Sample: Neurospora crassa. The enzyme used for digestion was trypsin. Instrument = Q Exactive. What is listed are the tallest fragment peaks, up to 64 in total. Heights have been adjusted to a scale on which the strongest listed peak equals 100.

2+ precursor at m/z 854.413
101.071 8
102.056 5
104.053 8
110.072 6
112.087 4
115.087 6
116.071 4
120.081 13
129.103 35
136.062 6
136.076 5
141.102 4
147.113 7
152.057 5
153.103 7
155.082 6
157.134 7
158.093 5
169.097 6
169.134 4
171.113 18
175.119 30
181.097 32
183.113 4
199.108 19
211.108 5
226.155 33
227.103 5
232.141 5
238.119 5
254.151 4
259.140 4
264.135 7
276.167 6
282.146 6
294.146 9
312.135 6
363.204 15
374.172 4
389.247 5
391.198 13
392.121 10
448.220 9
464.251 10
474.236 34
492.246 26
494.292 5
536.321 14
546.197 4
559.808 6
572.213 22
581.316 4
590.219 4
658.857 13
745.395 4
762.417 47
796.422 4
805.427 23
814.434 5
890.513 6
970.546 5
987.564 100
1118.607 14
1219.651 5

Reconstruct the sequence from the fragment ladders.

A precursor at m/z 854.413 with charge 2+ means a neutral mass of 1706.811 Da.

In the y series, reading runs from the C-terminus and begins at water plus a proton (19.018):
y1 175.119: +156.101 = R
y2 276.167: +101.048 = T
y3 389.247: +113.080 = L/I
y4 536.321: +147.074 = F
y6 762.417: +226.096 = tentatively E + P, order unknown
y7 890.513: +128.096 = K
y8 987.564: +97.051 = P
y9 1118.607: +131.043 = M
y10 1219.651: +101.044 = T
Last y ion to MH+: 488.17 = an unread stretch

The b ladder begins at 1.007 (a proton) and is read from the N-terminus:
b(n) 211.108: +210.101 = an unread stretch
b(n) 392.121: +181.013 = T(+79.97)
b(n) 590.219: +198.098 = tentatively P + T, order unknown

Given the precursor mass, the b ion at 392.121 and the y ion at 1219.651 break bonds that are 97.05 apart: P

So far the sequence reads <210.101>T(+79.97)PTMPK<226.096>FLTR, with masses in place of the unread parts. L = Leu or Ile.

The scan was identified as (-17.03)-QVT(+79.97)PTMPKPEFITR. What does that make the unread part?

(-17.03)-QV weighs 210.100, for the gap of 210.101.
PE weighs 226.095, for the gap of 226.096.
The peptide's calculated mass is 1706.810 Da.

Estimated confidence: secure
Annotation: 987.564 = y8, 762.417 = y6, 226.155 = int PK, 181.097 = int PT-H2O, 175.119 = y1, 492.246 = b5-H3PO4, 805.427 = p-H3PO4++, 572.213 = b5-H2O, 199.108 = int PT, 171.113 = int PT-CO, 536.321 = y4, 1118.607 = y9, 120.081 = F immonium, 391.198 = b4-H3PO4, 658.857 = y11++, 392.121 = b3, 294.146 = b3-H3PO4, 104.053 = M immonium, 101.071 = Q immonium, 890.513 = y7, 276.167 = y2, 559.808 = y9++, 211.108 = b2, 970.546 = y8-NH3, 1219.651 = y10, 494.292 = y8++, 227.103 = int PE, 102.056 = E immonium, 158.093 = y1-NH3, 389.247 = y3, 374.172 = int PEF, 590.219 = b5, 183.113 = a2, 745.395 = y6-NH3, 259.140 = y2-NH3, 112.087 = R-NH3 immonium